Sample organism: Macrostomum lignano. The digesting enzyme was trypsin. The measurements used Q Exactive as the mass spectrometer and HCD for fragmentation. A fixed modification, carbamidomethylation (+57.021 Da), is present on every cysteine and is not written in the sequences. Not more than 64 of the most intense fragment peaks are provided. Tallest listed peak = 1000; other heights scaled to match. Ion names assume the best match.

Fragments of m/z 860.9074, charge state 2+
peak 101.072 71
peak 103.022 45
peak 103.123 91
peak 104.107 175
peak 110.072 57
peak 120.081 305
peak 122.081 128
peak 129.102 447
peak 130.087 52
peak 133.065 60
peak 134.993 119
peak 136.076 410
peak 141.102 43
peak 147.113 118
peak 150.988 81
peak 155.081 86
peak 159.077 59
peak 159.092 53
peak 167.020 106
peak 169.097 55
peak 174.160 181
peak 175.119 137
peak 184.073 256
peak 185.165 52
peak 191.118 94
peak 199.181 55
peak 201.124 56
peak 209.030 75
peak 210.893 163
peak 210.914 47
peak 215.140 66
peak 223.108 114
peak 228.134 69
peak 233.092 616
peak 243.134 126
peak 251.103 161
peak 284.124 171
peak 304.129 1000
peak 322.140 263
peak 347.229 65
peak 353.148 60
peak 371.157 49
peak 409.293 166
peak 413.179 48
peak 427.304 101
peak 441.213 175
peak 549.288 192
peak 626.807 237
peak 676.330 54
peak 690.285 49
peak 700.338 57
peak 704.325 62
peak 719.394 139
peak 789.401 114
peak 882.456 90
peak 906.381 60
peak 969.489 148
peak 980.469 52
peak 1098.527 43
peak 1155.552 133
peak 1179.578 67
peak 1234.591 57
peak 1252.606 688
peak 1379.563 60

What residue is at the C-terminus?
Lysine (K).

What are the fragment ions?
147.113 = y1, 347.229 = y3, 549.288 = y5, 719.394 = y7, 882.456 = y8, 969.489 = y9, 1098.527 = y10, 1155.552 = y11, 1252.606 = y12, 626.807 = y12++, 700.338 = y13++, 251.103 = b2, 322.140 = b3, 129.102 = y1-H2O, 130.087 = y1-NH3, 1234.591 = y12-H2O, 233.092 = b2-H2O, 304.129 = b3-H2O, 223.108 = a2, 155.081 = int PG, 159.077 = int SA, 201.124 = int IS, 284.124 = int PGE, 371.157 = int PGES, 120.081 = immonium F, 136.076 = immonium Y

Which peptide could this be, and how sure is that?
* YSAFPGESYGISDTVK | near certain